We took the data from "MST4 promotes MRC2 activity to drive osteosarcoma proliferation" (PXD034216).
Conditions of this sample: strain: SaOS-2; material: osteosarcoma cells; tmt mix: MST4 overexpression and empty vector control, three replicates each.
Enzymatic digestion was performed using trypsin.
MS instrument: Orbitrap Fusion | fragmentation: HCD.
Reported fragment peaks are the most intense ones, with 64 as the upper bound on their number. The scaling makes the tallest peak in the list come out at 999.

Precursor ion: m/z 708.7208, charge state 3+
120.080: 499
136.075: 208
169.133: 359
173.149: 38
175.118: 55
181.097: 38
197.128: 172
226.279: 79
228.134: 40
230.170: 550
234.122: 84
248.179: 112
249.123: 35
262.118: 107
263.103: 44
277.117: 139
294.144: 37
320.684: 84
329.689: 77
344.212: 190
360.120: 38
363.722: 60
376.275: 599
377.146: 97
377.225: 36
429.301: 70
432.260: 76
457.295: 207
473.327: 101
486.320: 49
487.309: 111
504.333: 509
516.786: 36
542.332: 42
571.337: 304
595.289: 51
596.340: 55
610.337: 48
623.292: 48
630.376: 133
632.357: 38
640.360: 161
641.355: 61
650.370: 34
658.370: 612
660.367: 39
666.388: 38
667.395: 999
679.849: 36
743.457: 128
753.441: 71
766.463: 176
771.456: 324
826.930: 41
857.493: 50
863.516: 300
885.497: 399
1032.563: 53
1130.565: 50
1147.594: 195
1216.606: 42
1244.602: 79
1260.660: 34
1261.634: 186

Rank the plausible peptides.
[TMT6plex]-NINSINFDNPVYQK[TMT6plex]
Confidence in the match: high, 99%
Alternatives: n/a

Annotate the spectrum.
376.275 -> y1 | 504.333 -> y2 | 667.395 -> y3 | 766.463 -> y4 | 863.516 -> y5 | 432.260 -> y5++ | 344.212 -> b1 | 457.295 -> b2 | 571.337 -> b3 | 658.370 -> b4 | 771.456 -> b5 | 885.497 -> b6 | 1032.563 -> b7 | 1147.594 -> b8 | 1261.634 -> b9 | 486.320 -> y2-H2O | 487.309 -> y2-NH3 | 650.370 -> y3-NH3 | 640.360 -> b4-H2O | 753.441 -> b5-H2O | 1130.565 -> b8-NH3 | 1244.602 -> b9-NH3 | 429.301 -> a2 | 630.376 -> a4 | 743.457 -> a5 | 169.133 -> int(PV-CO) | 197.128 -> int(PV) | 228.134 -> int(IN) | 234.122 -> int(NF-CO) | 262.118 -> int(NF) | 263.103 -> int(FD) | 377.146 -> int(NFD) | 120.080 -> immonium F | 136.075 -> immonium Y | 230.170 -> whole tag

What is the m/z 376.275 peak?
The identity of the m/z 376.275 peak is y1: the last residue (K), charge 1+.

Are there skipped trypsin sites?
None.

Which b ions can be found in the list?
b1, b2, b3, b4, b5, b6, b7, b8 and b9.